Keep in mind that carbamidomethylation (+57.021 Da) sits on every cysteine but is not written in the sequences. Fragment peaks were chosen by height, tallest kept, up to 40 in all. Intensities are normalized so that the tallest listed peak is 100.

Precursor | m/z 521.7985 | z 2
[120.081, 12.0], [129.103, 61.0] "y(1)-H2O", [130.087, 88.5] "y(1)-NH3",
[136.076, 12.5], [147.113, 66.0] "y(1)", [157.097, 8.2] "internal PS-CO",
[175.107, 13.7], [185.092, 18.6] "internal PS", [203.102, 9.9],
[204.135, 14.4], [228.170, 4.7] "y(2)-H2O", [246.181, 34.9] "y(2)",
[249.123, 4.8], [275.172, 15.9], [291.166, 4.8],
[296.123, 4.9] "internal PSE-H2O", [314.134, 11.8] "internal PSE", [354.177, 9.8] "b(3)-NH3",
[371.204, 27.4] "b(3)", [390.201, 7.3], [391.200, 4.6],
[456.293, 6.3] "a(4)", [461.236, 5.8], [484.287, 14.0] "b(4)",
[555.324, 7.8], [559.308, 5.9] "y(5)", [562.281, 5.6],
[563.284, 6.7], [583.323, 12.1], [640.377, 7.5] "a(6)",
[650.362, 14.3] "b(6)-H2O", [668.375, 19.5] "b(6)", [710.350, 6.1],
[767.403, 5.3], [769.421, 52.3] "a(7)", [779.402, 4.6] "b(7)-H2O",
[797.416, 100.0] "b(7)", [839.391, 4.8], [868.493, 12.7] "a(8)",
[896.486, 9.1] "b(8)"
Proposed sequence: VDRLPSEVK (prob. 99%)
Elemental formula: C45H79N13O15
Calculated mass: 1041.5819 Da
Mass error: +0.6 ppm
Share of listed intensity explained: 79%
Backbone bonds with an ion: 5 of 8
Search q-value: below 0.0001
Protein: MltA-interacting protein (mipA, B4EXT9)
Location: 221-229
Residues whose order the peaks leave open: V1-R3, P5-S6
Another precursor seems to contribute: TTEFTADAGK, charge 2, m/z 520.75; its peaks: b(2) 203.102, y(2) 204.135, y(3) 275.172, y(4) 390.201, y(5) 461.236, y(6) 562.281

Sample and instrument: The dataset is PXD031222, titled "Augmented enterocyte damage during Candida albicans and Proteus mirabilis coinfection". Species in the dataset: Candida albicans and Proteus mirabilis HI4320. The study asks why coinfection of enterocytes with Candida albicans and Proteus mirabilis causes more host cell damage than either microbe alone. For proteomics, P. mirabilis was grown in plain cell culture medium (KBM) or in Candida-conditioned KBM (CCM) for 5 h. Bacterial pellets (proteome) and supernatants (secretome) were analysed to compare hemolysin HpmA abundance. Sample details: strain: HI4320; medium: KBM cell culture medium; treatment: none (unconditioned medium); time: 5 h. Digested with trypsin. Instrument | Q Exactive HF.